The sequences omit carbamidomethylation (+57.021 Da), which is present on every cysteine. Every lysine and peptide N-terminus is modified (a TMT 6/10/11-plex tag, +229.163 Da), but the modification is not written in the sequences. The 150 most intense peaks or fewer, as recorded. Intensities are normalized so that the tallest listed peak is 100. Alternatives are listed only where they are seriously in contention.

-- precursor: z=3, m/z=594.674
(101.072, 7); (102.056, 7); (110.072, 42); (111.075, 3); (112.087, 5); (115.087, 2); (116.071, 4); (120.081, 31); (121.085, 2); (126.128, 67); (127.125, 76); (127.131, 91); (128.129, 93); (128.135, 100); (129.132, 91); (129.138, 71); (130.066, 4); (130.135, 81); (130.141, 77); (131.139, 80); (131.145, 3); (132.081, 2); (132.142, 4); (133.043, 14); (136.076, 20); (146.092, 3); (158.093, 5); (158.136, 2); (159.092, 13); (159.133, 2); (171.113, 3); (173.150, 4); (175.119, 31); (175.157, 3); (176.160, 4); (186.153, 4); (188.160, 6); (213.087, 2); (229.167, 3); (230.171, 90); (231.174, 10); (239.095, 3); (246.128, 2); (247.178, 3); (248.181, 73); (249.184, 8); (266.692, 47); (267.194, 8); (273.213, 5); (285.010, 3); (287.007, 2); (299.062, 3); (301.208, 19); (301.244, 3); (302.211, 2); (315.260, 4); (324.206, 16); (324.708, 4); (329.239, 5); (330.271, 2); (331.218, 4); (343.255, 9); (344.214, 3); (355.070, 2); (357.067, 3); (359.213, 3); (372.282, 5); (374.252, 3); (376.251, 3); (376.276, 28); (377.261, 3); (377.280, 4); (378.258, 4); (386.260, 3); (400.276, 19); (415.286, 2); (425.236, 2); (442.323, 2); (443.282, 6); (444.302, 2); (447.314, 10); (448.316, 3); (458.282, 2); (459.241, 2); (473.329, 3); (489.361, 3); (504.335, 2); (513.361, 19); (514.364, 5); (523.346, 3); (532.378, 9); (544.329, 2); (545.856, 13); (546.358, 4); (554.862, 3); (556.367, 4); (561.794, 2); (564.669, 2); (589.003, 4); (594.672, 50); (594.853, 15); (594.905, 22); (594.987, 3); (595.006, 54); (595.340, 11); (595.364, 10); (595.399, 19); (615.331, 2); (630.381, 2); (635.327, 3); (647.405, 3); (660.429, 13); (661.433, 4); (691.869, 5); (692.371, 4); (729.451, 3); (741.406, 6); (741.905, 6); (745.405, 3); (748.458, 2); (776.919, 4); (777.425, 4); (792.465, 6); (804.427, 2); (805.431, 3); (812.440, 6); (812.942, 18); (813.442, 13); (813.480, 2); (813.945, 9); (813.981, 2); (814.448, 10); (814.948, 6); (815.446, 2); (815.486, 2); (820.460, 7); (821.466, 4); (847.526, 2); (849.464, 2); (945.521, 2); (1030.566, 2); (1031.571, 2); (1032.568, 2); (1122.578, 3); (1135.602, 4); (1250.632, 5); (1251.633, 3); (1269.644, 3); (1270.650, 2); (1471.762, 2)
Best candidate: AVLFCLSDDKR (0.99)
Protein match: Cofilin-2 (CFL2, Q9Y281) | Location: 35-45
Fragment annotation:
112.087 immonium R-NH3
120.081 immonium F
121.085 immonium F iso1
126.128 reporter ion
127.125 reporter ion
127.131 reporter ion
128.129 reporter ion
128.135 reporter ion
129.132 reporter ion
129.138 reporter ion
130.135 reporter ion
130.141 reporter ion
131.139 reporter ion
131.145 reporter ion
132.142 reporter ion iso1
133.043 immonium C(cam)
158.093 y1-NH3
175.119 y1
230.171 tag ion
231.174 tag ion iso1
266.692 y2++
267.194 y2++ iso1
273.213 a1
301.208 b1
302.211 b1 iso1
324.206 y3++
324.708 y3++ iso1
372.282 a2
400.276 b2
425.236 y5++
513.361 b3
514.364 y2-H2O
532.378 y2
561.794 y7++
594.672 prec+++
630.381 y3-NH3
635.327 y8++
647.405 y3
660.429 b4
661.433 b4 iso1
691.869 y9++
692.371 y9++ iso1
741.406 y10++
741.905 y10++ iso1
745.405 y4-NH3
792.465 a5
820.460 b5
821.466 b5 iso1
849.464 y5
945.521 y6-NH3
1122.578 y7
1135.602 b8
1250.632 b9
1251.633 b9 iso1
1269.644 y8
1270.650 y8 iso1

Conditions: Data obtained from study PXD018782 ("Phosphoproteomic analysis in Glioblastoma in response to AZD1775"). The sample was prepared from Homo sapiens. The proteins had been digested by trypsin. Fragmentation was carried out by HCD.